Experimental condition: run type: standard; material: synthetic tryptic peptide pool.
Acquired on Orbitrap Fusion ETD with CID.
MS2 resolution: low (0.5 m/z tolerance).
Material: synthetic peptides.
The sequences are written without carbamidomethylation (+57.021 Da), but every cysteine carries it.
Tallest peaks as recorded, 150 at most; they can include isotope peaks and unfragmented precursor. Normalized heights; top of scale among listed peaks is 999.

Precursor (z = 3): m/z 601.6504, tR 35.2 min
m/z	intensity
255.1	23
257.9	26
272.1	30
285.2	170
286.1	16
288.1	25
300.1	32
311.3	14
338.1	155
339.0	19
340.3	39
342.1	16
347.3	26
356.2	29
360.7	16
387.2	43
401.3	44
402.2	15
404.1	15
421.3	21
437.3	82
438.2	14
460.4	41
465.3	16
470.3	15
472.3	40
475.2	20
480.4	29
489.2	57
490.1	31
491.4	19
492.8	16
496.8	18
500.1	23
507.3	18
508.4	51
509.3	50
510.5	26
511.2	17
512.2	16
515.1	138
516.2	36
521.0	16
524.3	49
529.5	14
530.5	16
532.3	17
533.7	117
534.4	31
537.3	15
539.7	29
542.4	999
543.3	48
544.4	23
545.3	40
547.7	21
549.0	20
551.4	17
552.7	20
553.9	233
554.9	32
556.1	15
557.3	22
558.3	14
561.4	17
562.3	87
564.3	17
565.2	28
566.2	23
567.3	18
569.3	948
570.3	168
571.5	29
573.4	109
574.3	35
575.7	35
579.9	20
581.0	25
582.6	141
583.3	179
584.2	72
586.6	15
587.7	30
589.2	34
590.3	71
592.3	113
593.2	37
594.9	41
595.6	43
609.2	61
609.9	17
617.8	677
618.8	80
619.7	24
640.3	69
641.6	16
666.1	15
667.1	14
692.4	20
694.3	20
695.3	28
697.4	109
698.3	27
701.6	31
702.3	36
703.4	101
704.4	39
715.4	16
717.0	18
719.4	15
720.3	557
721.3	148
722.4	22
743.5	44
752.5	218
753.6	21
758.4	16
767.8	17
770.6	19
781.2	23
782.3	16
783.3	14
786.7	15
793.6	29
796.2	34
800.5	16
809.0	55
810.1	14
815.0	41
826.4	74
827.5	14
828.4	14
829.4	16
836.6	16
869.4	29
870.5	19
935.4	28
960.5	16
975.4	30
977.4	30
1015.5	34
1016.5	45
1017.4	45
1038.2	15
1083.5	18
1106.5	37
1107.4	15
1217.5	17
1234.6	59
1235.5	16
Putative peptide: WLSHPVPCEQPALLR - 0.99
Modifications: only the fixed ones
Chemical formula: C82H127N23O21S
Theoretical neutral mass: 1801.9298 Da
Intensity explained: 54%
Bonds covered: 10 of 14
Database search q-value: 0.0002
Neutral mass: 1801.929 Da
Order not fixed by the main ion series: W1-L2, P5-V6, P7-C8, L14-R15
Peaks accounted for: 288.1 y2 | 401.3 y3 | 472.3 y4 | 569.3 y5 | 285.2 y5^2 | 697.4 y6 | 826.4 y7 | 542.4 y9^2 | 640.3 y11^2 | 752.5 y13^2 | 300.1 b2 | 387.2 b3 | 524.3 b4 | 720.3 b6 | 977.4 b8 | 1106.5 b9 | 553.9 b9^2 | 1234.6 b10 | 617.8 b10^2 | 272.1 a2 | 402.2 y3+i | 570.3 y5+i | 698.3 y6+i | 721.3 b6+i | 827.5 y7+i | 1107.4 b9+i | 1235.5 b10+i